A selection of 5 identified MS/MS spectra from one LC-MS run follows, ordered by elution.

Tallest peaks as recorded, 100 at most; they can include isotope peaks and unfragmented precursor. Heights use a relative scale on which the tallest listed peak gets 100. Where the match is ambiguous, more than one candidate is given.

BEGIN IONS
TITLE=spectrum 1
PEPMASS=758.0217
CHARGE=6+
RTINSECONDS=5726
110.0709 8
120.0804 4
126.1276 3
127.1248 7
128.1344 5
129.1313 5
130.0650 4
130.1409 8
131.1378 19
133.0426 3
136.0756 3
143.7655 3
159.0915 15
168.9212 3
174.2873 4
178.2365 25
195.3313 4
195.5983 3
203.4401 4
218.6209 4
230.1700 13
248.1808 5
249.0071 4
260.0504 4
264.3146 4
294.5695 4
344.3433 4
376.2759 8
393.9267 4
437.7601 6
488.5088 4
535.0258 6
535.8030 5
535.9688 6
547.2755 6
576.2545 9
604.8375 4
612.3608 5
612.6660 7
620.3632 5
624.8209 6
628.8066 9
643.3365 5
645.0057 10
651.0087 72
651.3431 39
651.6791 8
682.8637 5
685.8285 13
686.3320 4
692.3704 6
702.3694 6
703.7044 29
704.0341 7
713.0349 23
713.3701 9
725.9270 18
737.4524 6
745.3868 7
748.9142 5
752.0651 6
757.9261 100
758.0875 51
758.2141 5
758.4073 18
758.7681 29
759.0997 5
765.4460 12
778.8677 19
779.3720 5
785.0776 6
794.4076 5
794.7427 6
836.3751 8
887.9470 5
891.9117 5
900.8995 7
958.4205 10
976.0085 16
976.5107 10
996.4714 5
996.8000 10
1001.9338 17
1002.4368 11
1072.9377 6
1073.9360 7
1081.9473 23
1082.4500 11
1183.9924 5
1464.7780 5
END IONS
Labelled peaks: y5 at 576.2545; y7++ +K(+229.16)C(+57.02) at 547.2755; y8++ +Y at 628.8066; y9++ +N at 685.8285; y10++ +W at 778.8677; y11++ +D at 836.3751; y12++ +E at 900.8995; y13++ +D at 958.4205; y14++ +S at 1001.9338; y15++ +C(+57.02) at 1081.9473; b5 at 765.4460; b9++ at 624.8209; b10+++ +K(+229.16) at 535.9688; b12+++ +ET at 612.6660; b13++ +D at 976.0085; b13+++ at 651.0087; b14+++ +W at 713.0349; b15+++ +P at 745.3868; b16+++ +F at 794.4076; y15-H2O++ at 1072.9377; b8-H2O++ at 535.8030; a5 at 737.4524; imm H at 110.0709; imm F at 120.0804; imm C(cam) at 133.0426; imm Y at 136.0756; imm W at 159.0915; cleaved tag at 230.1700; tag reporter at 126.1276; tag reporter at 127.1248; tag reporter at 128.1344; tag reporter at 129.1313; tag reporter at 130.1409; tag reporter at 131.1378; b13+++ 13C at 651.3431; b13+++ 13C2 at 651.6791; y9++ 13C at 686.3320; b14+++ 13C at 713.3701; y10++ 13C at 779.3720; b16+++ 13C at 794.7427; b13++ 13C at 976.5107; y14++ 13C at 1002.4368; y15++ 13C at 1082.4500
ID: (+229.16)-IVEGHHSVC(+57.02)K(+229.16)ETDWPFC(+57.02)SDEDWNYK(+229.16)C(+57.02)PSGC(+57.02)R, probability 0.99
Calculated monoisotopic mass: 4542.0858 Da; Precursor mass error: +0.2 ppm; Source protein: Fibrinogen alpha chain (FGA, A0ABI7Z0H7)

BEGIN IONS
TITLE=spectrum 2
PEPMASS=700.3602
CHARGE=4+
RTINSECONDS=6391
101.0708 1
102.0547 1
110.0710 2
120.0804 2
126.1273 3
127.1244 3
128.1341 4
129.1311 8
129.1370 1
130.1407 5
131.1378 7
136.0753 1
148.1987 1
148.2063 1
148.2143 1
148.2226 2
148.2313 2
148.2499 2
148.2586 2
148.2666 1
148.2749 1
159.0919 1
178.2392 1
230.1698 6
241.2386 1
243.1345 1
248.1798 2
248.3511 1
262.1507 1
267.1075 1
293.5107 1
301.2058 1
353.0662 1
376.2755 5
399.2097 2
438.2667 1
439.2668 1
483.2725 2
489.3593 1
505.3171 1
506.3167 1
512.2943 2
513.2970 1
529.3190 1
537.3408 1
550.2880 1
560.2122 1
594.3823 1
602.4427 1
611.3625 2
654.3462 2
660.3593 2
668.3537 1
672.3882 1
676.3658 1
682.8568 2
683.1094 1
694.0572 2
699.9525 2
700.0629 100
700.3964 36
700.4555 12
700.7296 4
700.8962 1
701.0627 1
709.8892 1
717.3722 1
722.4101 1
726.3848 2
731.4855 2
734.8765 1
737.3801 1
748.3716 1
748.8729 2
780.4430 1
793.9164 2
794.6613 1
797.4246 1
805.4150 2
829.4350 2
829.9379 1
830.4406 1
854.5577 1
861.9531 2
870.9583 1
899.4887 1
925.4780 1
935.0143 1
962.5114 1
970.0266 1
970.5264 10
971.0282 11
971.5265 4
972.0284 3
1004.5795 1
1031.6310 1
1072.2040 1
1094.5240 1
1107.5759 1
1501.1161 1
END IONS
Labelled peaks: y2 +SR at 262.1507; y3 +H at 399.2097; y4 +L at 512.2943; y5 +V at 611.3625; y6 +D at 726.3848; y7 +A at 797.4246; b2 +(+229.16)-YL at 506.3167; b11++ at 737.3801; b12++ +L at 793.9164; b13++ +A at 829.4350; b19++ at 1094.5240; imm E at 102.0547; imm H at 110.0710; imm Y at 136.0753; cleaved tag at 230.1698; tag reporter at 126.1273; tag reporter at 127.1244; tag reporter at 128.1341; tag reporter at 129.1311; tag reporter at 129.1370; tag reporter at 130.1407; tag reporter at 131.1378; y4 13C at 513.2970; b13++ 13C at 829.9379; b13++ 13C2 at 830.4406
ID: (+229.16)-YLLEGTAETHELAEGSAADVLHSR, probability 0.90
Calculated monoisotopic mass: 2797.4085 Da; Precursor mass error: +1.1 ppm; Source protein: Vacuolar protein sorting 13 homolog C (VPS13C, A0ABI7ZRU8)

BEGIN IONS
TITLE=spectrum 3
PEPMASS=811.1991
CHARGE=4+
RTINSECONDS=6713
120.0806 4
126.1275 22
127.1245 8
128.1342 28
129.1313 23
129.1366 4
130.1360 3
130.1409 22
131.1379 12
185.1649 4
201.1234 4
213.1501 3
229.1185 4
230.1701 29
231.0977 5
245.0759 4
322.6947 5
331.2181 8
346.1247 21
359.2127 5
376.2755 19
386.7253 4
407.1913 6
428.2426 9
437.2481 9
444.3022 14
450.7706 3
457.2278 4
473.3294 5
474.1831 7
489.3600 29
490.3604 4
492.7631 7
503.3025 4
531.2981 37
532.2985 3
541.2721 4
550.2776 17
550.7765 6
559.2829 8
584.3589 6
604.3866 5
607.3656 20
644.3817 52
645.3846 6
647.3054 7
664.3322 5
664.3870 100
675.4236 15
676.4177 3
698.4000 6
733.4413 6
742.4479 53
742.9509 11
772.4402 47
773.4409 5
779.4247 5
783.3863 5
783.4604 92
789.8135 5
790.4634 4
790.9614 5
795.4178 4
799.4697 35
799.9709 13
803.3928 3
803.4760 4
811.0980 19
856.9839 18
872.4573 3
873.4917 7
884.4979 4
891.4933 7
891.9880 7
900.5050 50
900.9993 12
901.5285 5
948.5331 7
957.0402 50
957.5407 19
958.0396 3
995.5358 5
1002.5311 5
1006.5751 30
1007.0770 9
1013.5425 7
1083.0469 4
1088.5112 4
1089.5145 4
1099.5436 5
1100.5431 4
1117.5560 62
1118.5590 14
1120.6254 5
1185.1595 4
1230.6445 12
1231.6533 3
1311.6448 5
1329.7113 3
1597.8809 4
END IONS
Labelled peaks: y1 +K(+229.16) at 376.2755; y2 +L at 489.3600; y3 +D at 604.3866; y4 +A at 675.4236; y5 +Q at 803.4760; y6++ +P at 450.7706; y9++ +PK(+229.16)E at 742.4479; y10++ +N at 799.4697; y11++ +D at 856.9839; y12++ +S at 900.5050; y13++ +I at 957.0402; y14++ +V at 1006.5751; y16++ +DL at 1120.6254; y17++ +E at 1185.1595; b1 +(+229.16)-E at 359.2127; b3 +TA at 531.2981; b4 +I at 644.3817; b5 +Q at 772.4402; b6 +T at 873.4917; b7 +E at 1002.5311; b8 +D at 1117.5560; b9 +L at 1230.6445; b10 +V at 1329.7113; y9-H2O++ at 733.4413; y10-H2O++ at 790.4634; y10-NH3++ at 790.9614; y12-H2O++ at 891.4933; y13-NH3++ at 948.5331; b8-H2O at 1099.5436; a1 at 331.2181; a3 at 503.3025; int IS at 201.1234; int DL at 229.1185; int TE at 231.0977; int ED at 245.0759; int TED at 346.1247; int EDLV at 457.2278; int QTED at 474.1831; int PK(+229.16)E at 584.3589; int NPK(+229.16)E at 698.4000; cleaved tag at 230.1701; tag reporter at 126.1275; tag reporter at 127.1245; tag reporter at 128.1342; tag reporter at 129.1313; tag reporter at 129.1366; tag reporter at 130.1360; tag reporter at 130.1409; tag reporter at 131.1379; y2 13C at 490.3604; b3 13C at 532.2985; b4 13C at 645.3846; y9++ 13C at 742.9509; b5 13C at 773.4409; y10++ 13C at 799.9709; y12-H2O++ 13C at 891.9880; y12++ 13C at 900.9993; y13++ 13C at 957.5407; y13++ 13C2 at 958.0396; y14++ 13C at 1007.0770; b8-H2O 13C at 1100.5431; b8 13C at 1118.5590; b9 13C at 1231.6533
ID: (+229.16)-ETAIQTEDLVISDNPK(+229.16)EPQADLK(+229.16), probability 0.99
Calculated monoisotopic mass: 3240.7698 Da; Precursor mass error: -0.8 ppm; Source protein: Cordon-bleu ubiquitin-like domain-containing protein (COBLL1, A0ABI7ZK83)

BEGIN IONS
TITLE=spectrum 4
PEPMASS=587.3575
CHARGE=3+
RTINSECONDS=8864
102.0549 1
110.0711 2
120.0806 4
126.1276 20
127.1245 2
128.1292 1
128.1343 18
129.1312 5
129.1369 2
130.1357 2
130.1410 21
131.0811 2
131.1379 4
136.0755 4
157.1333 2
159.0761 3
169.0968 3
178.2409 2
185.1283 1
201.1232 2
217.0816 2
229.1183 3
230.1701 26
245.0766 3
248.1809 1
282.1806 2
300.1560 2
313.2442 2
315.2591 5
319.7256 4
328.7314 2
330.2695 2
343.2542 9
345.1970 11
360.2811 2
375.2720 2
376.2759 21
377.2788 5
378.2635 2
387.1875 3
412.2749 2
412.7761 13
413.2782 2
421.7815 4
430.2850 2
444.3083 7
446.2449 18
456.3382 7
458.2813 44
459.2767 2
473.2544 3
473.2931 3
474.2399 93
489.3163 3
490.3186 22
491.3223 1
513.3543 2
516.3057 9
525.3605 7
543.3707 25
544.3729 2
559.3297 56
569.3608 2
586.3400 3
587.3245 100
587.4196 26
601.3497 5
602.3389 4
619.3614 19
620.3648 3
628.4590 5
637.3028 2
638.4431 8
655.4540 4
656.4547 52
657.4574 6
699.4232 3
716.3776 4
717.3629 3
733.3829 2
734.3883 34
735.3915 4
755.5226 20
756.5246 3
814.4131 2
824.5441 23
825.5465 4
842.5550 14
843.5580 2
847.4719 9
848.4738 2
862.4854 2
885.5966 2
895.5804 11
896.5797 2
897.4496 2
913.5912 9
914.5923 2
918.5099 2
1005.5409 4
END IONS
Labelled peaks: y1 +K(+229.16) at 376.2759; y2 +N at 490.3186; y3 +E at 619.3614; y4 +D at 734.3883; y5 +L at 847.4719; y6 +A at 918.5099; y7 +S at 1005.5409; b1 +(+229.16)-L at 343.2542; b2 +I at 456.3382; b3 +S at 543.3707; b4 +L at 656.4547; b5 +V at 755.5226; b6 +S at 842.5550; b7 +A at 913.5912; y2-NH3 at 473.2931; y3-H2O at 601.3497; y3-NH3 at 602.3389; y4-H2O at 716.3776; y4-NH3 at 717.3629; b3-H2O at 525.3605; b4-H2O at 638.4431; b6-H2O at 824.5441; b7-H2O at 895.5804; a1 at 315.2591; a4 at 628.4590; a7 at 885.5966; int SA-CO at 131.0811; int AL-CO at 157.1333; int SA at 159.0761; int AL at 185.1283; int IS at 201.1232; int DE-CO at 217.0816; int LD at 229.1183; int DE at 245.0766; int ALD at 300.1560; int SALD at 387.1875; int ISLV at 413.2782; imm E at 102.0549; cleaved tag at 230.1701; tag reporter at 126.1276; tag reporter at 127.1245; tag reporter at 128.1292; tag reporter at 128.1343; tag reporter at 129.1312; tag reporter at 129.1369; tag reporter at 130.1357; tag reporter at 130.1410; tag reporter at 131.1379; y1 13C at 377.2788; y2 13C at 491.3223; b3 13C at 544.3729; y3 13C at 620.3648; b4 13C at 657.4574; y4 13C at 735.3915; b5 13C at 756.5246; b6-H2O 13C at 825.5465; b6 13C at 843.5580; y5 13C at 848.4738; b7-H2O 13C at 896.5797; b7 13C at 914.5923
ID: (+229.16)-LISLVSALDENK(+229.16), probability 0.99
Calculated monoisotopic mass: 1759.0497 Da; Precursor mass error: +0.6 ppm; Source protein: Mitochondrial proton/calcium exchanger protein (LETM1, A0ABI7YK53)

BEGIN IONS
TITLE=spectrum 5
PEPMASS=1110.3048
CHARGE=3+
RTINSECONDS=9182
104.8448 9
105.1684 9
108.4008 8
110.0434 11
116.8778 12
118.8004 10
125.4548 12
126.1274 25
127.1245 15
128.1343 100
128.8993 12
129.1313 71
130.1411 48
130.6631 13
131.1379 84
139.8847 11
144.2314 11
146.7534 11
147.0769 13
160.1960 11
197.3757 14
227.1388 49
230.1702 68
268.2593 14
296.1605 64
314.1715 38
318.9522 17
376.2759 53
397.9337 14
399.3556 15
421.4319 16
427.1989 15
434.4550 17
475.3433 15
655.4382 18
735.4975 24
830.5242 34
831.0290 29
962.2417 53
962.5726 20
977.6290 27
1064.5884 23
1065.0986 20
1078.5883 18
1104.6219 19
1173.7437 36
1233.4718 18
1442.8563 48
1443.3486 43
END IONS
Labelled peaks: y1 +K(+229.16) at 376.2759; y2 +V at 475.3433; y4 +LF at 735.4975; y6 +IE at 977.6290; y8 +PV at 1173.7437; y10++ +K(+229.16)E at 830.5242; y19++ at 1442.8563; b2 +(+42.01)-AL at 227.1388; b3 +S at 314.1715; b15++ at 1078.5883; b3-H2O at 296.1605; b4-H2O at 427.1989; p-NH3+++ at 1104.6219; cleaved tag at 230.1702; tag reporter at 126.1274; tag reporter at 127.1245; tag reporter at 128.1343; tag reporter at 129.1313; tag reporter at 130.1411; tag reporter at 131.1379; y10++ 13C at 831.0290; y19++ 13C at 1443.3486
ID: (+42.01)-ALSMPLNGLK(+229.16)EEDK(+229.16)EPVIELFVK(+229.16), probability 0.90
Calculated monoisotopic mass: 3327.8972 Da; Precursor mass error: -1.4 ppm; Source protein: Chloride intracellular channel protein (CLIC4, A0ABI8AD37)

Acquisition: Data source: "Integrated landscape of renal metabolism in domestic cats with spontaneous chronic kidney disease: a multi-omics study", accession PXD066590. The origin of the sample is Felis catus. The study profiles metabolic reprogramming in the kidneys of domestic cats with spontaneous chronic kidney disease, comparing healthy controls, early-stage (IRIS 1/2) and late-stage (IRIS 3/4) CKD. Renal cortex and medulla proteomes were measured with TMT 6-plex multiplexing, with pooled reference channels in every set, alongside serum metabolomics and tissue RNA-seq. Recorded for this sample: material: kidney medulla. The protease used was trypsin. Source instrument: Orbitrap Fusion Lumos.